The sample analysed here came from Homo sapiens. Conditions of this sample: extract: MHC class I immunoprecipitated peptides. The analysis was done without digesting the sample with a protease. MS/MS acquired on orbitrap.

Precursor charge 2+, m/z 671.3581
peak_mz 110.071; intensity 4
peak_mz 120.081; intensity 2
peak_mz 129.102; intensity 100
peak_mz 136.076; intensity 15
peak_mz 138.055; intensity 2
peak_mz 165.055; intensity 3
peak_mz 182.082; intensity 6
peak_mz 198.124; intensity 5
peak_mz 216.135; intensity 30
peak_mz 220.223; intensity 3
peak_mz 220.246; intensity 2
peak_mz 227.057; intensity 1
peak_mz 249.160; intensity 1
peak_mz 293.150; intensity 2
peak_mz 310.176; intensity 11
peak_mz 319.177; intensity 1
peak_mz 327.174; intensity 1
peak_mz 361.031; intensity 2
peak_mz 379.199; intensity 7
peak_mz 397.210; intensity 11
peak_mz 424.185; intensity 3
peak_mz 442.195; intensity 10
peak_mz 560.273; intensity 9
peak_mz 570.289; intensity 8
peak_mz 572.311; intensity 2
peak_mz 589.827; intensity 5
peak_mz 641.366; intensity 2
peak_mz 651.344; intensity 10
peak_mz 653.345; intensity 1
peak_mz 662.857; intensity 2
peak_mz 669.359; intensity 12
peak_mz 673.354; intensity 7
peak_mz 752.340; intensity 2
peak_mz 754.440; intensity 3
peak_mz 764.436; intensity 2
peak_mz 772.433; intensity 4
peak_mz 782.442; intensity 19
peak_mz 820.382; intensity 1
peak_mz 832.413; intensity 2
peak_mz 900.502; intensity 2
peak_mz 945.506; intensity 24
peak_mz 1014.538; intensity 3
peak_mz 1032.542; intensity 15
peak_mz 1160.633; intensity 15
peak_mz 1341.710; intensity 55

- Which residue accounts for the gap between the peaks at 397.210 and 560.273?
  Here the gap is 163.063, a match for tyrosine (Y) with its residue mass of 163.063.

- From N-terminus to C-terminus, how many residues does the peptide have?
  11 residues in total.

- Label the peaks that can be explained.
  * 136.076 = imm(Y)
* 182.082 = y1
* 198.124 = int(SK-H2O)
* 216.135 = int(SK)
* 293.150 = y2-NH3
* 310.176 = y2
* 379.199 = y3-H2O
* 397.210 = y3
* 424.185 = b4-H2O
* 442.195 = b4
* 560.273 = y4
* 570.289 = b5
* 572.311 = b10-NH3 2+
* 641.366 = a6
* 651.344 = b6-H2O
* 669.359 = b6
* 673.354 = y5
* 764.436 = b7-H2O
* 772.433 = y6
* 782.442 = b7
* 945.506 = b8
* 1032.542 = b9
* 1160.633 = b10
* 1341.710 = prec

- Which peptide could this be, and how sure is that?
  (-17.03)-QSKDKVIYSKY (99%)

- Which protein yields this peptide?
  SNW domain-containing protein 1 (SNW1, Q13573), residues 106 to 116.

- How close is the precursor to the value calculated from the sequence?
  Calculation gives m/z 671.3561, hence an error of +3.0 ppm.